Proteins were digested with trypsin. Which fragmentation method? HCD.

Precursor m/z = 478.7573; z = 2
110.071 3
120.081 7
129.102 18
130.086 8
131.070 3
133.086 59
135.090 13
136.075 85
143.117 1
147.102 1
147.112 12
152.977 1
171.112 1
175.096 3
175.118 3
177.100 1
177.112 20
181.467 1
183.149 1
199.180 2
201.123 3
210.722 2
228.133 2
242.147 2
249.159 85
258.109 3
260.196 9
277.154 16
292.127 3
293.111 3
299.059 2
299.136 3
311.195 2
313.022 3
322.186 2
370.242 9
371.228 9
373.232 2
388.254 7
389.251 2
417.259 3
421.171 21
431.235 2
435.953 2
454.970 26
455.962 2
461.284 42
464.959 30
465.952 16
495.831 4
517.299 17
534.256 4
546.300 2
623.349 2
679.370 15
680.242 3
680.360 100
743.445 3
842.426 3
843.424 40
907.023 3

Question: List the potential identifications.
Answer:
1) LYYQ[+0.9840]QLK, 99%

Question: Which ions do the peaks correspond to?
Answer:
mz,ion
129.10,y1-18
130.09,y1-17
136.08,immonium Y
147.11,y1
242.15,QL internal
249.16,a2
258.11,Q[+0.9840]Q internal
260.20,y2
277.15,b2
293.11,YQ[+0.9840] internal
370.24,y3-18
371.23,y3-17
388.25,y3
421.17,YQ[+0.9840]Q internal
517.30,y4
534.26,YQ[+0.9840]QL internal
680.36,y5
843.42,y6